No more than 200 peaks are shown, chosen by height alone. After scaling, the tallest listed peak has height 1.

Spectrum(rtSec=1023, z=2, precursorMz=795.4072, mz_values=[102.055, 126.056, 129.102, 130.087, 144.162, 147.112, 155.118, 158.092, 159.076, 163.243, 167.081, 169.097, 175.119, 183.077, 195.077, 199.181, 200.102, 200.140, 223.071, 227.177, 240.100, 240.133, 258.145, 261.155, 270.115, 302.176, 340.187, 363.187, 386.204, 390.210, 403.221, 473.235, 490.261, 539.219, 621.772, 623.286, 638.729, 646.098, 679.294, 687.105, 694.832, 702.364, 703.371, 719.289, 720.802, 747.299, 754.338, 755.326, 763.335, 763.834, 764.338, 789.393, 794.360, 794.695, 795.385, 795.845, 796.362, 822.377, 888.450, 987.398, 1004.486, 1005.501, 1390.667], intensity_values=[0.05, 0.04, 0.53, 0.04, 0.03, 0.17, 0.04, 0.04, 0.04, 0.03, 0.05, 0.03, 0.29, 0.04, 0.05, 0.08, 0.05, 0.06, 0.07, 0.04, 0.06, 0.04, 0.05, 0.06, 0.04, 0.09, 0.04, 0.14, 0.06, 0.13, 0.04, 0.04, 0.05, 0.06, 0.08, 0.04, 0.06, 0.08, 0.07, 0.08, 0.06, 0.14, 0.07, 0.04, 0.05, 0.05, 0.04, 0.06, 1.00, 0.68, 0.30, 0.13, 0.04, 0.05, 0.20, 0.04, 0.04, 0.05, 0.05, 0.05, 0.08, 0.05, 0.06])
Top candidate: KAADSISQSPIESEK, high
Modified residues: none
Molecular formula: C66H112N18O27
Theoretical neutral mass: 1588.7944 Da
Precursor error: +3.4 ppm
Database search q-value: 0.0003
Source protein: Uncharacterized protein (PHATR_46709, B5Y3J3)
Location: 389-403
Protein's organism: Phaeodactylum tricornutum
Stretches of unproven order: K1-A2, A3-D4, S7-Q8, P10-E12, S13-E14
What each peak is:
147.112,y1
363.187,y3
702.364,y6
789.393,y7
1004.486,y9
1390.667,y13
200.140,b2
386.204,b4
473.235,b5
888.450,b9
129.102,y1-H2O
130.087,y1-NH3
258.145,y2-H2O
340.187,internal PIE
102.055,Imm-E
703.371,y6 isotope

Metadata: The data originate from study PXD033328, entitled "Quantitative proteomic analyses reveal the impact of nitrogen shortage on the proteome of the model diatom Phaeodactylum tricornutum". The sample was taken from Phaeodactylum tricornutum. The study provides a reference proteome of the model diatom Phaeodactylum tricornutum under nitrogen shortage. Cells were grown for 7 days in triplicate flasks in nitrogen-rich (10N10P) or nitrate-free (00N10P) artificial seawater medium, and proteomes were compared by label-free quantitative proteomics. Sample conditions: strain: Pt1 CCMP2561; material: cells; time: 7 days. Digestion of the proteins employed trypsin. The fragmentation method was HCD, and the measurements were made on Q Exactive HF.